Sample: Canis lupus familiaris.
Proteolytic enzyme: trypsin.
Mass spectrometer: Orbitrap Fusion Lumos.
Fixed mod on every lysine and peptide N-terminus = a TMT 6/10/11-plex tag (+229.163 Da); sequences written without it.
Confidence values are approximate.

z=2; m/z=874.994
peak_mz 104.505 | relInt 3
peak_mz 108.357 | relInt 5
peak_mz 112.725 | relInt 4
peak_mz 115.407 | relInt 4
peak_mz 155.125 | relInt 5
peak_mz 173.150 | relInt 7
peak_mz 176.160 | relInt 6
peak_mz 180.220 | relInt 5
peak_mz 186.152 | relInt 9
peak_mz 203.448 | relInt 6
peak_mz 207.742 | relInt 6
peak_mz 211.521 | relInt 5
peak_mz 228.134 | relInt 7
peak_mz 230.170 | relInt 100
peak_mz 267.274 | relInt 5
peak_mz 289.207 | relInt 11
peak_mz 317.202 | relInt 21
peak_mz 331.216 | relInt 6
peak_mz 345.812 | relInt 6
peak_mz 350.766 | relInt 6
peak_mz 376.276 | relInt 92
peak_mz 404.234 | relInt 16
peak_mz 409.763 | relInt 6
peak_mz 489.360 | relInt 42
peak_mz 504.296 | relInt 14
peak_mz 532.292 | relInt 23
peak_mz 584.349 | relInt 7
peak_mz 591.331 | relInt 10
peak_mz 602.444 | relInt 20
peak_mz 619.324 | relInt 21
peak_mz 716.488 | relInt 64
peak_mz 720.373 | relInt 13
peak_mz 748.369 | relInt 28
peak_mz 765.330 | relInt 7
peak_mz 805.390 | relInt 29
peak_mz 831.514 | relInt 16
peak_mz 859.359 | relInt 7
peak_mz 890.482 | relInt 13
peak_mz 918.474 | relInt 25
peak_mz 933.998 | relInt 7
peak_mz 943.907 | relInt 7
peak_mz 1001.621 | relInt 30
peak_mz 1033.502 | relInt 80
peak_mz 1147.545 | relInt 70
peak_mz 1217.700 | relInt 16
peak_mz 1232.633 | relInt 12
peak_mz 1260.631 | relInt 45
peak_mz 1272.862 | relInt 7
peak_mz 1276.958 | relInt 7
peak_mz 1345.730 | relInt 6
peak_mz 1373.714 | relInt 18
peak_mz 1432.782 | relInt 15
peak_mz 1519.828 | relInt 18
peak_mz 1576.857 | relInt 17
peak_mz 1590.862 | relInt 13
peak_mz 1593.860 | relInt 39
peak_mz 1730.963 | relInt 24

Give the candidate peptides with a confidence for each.
#1 SSQSEGLDNLIK: confident, 99%

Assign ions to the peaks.
- 230.170: whole tag
- 376.276: y1
- 1033.502: b8
- 1147.545: b9
- 716.488: y4
- 1260.631: b10
- 489.360: y2
- 1001.621: y7
- 805.390: b6
- 748.369: b5
- 918.474: b7
- 532.292: b3
- 317.202: b1
- 619.324: b4
- 602.444: y3
- 1373.714: b11
- 1217.700: y9
- 831.514: y5
- 404.234: b2
- 1432.782: y11
- 504.296: a3
- 720.373: a5
- 890.482: a7
- 1232.633: a10
- 289.207: a1
- 591.331: a4
- 228.134: int. NL

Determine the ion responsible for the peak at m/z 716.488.
mz=716.488; ion=y4; description=the last 4 residues (NLIK), charge 1+

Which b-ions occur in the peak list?
b1, b2, b3, b4, b5, b6, b7, b8, b9, b10 and b11.

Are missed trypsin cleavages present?
No.

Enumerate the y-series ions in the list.
y1, y2, y3, y4, y5, y7, y9 and y11.